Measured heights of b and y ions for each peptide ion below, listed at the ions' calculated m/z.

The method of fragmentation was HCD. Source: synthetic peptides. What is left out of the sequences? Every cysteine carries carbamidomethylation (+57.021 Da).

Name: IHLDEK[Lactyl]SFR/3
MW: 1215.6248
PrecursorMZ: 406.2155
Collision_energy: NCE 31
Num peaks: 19
161.597 18 y2(2+)
175.119 339 y1
205.113 57 y3(2+)
240.134 30 b4(2+)
251.150 445 b2
305.171 93 y4(2+)
322.187 265 y2
364.234 171 b3
369.693 15 y5(2+)
404.714 5 b6(2+)
409.219 999 y3
448.230 7 b7(2+)
479.261 99 b4
552.278 5 y8(2+)
608.304 189 b5
609.336 184 y4
808.420 30 b6
895.452 3 b7
966.489 8 y7

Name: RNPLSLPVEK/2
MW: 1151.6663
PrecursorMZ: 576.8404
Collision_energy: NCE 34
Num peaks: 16
147.113 393 y1
271.151 58 b2
276.155 340 y2
284.664 40 b5(2+)
341.206 28 b6(2+)
375.224 20 y3
389.732 105 b7(2+)
472.277 366 y4
481.288 58 b4
568.320 231 b5
585.361 21 y5
681.404 999 b6
778.457 78 b7
877.525 399 b8
882.529 33 y8
1006.568 364 b9

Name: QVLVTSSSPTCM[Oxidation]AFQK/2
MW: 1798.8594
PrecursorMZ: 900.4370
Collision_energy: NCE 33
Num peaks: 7
147.113 195 y1
228.134 967 b2
341.218 999 b3
440.287 228 b4
541.334 82 b5
586.757 29 y10(2+)
1307.597 42 b12

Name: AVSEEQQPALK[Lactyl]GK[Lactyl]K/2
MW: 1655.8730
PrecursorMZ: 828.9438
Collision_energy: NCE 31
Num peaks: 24
147.113 141 y1
171.113 118 b2
258.145 227 b3
347.229 48 y2
387.187 83 b4
404.250 200 y3
443.274 50 y7(2+)
516.230 88 b5
571.332 32 y9(2+)
604.366 136 y4
627.322 62 b11(2+)
644.289 108 b6
717.451 95 y5
743.891 28 y12(2+)
772.347 104 b7
788.488 103 y6
885.540 999 y7
940.437 5 b9
1013.599 66 y8
1141.658 83 y9
1253.637 6 b11
1270.700 45 y10
1399.743 13 y11
1486.775 63 y12

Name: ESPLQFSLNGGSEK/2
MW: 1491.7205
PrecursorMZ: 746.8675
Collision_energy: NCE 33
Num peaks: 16
147.113 195 y1
217.082 61 b2
276.155 32 y2
314.135 26 b3
363.187 53 y3
420.209 66 y4
477.230 251 y5
591.273 272 y6
638.830 169 y12(2+)
704.357 222 y7
789.378 27 b7
791.389 549 y8
938.458 999 y9
1066.516 469 y10
1179.600 470 y11
1276.653 98 y12

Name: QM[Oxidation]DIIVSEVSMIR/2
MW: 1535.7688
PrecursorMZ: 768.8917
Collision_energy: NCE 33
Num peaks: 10
175.119 75 y1
276.101 35 b2
288.203 18 y2
391.128 284 b3
504.212 20 b4
517.289 42 y9(2+)
573.831 9 y10(2+)
1033.571 999 y9
1146.655 59 y10
1261.682 61 y11

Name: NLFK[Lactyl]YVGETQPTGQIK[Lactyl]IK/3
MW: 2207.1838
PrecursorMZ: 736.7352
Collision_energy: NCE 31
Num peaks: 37
147.113 133 y1
228.134 228 b2
260.197 107 y2
351.231 3 y5(2+)
375.203 171 b3
379.742 5 y6(2+)
419.229 4 b6(2+)
460.313 204 y3
478.792 436 y8(2+)
512.261 56 b8(2+)
542.822 3 y9(2+)
562.785 33 b9(2+)
573.397 101 y4
575.319 184 b4
593.346 1 y10(2+)
675.340 3 b11(2+)
686.378 13 y12(2+)
701.456 27 y5
738.382 155 b5
758.477 253 y6
818.404 9 b14(2+)
837.451 134 b6
859.525 170 y7
874.946 2 b15(2+)
894.472 91 b7
917.501 8 y15(2+)
956.578 999 y8
1023.515 55 b8
1084.636 6 y9
1124.562 15 b9
1185.684 22 y10
1252.621 10 b10
1314.726 2 y11
1371.748 13 y12
1470.816 10 y13
1507.743 1 b13
1633.880 1 y14

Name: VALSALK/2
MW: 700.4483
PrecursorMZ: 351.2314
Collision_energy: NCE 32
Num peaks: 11
147.113 204 y1
171.113 478 b2
260.197 167 y2
266.179 21 y5(2+)
284.197 25 b3
301.697 3 y6(2+)
331.234 101 y3
418.266 266 y4
442.266 17 b5
531.350 999 y5
602.387 831 y6